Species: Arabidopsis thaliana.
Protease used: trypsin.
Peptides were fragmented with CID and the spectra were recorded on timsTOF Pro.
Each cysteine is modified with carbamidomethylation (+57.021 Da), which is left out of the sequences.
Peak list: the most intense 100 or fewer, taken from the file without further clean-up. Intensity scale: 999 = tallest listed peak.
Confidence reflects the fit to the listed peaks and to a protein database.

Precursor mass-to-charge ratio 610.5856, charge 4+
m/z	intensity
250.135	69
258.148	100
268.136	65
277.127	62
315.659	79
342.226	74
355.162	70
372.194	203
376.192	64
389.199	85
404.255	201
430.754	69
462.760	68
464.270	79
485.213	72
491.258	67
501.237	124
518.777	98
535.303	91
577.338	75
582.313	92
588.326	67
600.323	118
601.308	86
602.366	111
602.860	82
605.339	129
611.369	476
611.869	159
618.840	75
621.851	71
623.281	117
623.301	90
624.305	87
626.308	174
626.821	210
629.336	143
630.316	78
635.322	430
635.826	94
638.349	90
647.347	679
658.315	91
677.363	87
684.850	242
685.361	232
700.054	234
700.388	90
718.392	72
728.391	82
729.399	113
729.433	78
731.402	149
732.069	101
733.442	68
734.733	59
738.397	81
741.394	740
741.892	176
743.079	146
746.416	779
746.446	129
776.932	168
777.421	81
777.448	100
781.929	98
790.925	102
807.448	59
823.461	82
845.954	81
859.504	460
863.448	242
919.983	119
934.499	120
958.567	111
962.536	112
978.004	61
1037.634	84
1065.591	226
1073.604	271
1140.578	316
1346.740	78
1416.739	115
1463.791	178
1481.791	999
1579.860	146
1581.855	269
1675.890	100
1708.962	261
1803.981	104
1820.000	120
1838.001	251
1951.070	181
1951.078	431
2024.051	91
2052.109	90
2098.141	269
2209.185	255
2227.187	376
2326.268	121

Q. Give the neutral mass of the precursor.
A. The m/z less the proton mass (1.00728), all multiplied by 4, is 2438.313 Da.

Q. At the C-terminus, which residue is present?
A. That is lysine (K).

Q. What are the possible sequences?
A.
1. LVEFLEKPHATTDVLVNEKEK (prob. 99%)

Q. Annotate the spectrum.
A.
mz,ion
404.255,y3
647.347,y5
746.416,y6
958.567,y8
1073.604,y9
638.349,y11(2+)
1346.740,y12
1708.962,y15
1838.001,y16
1951.070,y17
2098.141,y18
700.054,y18(3+)
2227.187,y19
743.079,y19(3+)
2326.268,y20
602.366,b5
731.402,b6
859.504,b7
1481.791,b13
741.394,b13(2+)
790.925,b14(2+)
258.148,y2-18
629.336,y5-18
630.316,y5-17
315.659,y5-17(2+)
728.391,y6-18
729.399,y6-17
845.954,y15-18(2+)
1820.000,y16-18
2209.185,y19-18
1463.791,b13-18
781.929,b14-18(2+)
372.194,NEK internal
376.192,VEF internal
501.237,NEKE internal
700.388,y18(3+) iso1
741.892,b13(2+) iso1

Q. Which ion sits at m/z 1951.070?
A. Ion: y17. m/z: 1951.070. Corresponds to the last 17 residues (LEKPHATTDVLVNEKEK), charge 1+.

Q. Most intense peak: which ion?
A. You are looking at b13 at m/z 1481.791, which corresponds to the first 13 residues (LVEFLEKPHATTD), charge 1+.

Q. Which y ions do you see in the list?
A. y3, y5, y6, y8, y9, y11, y12, y15, y16, y17, y18, y19 and y20.

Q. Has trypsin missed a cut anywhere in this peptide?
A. 1 in total, after K19.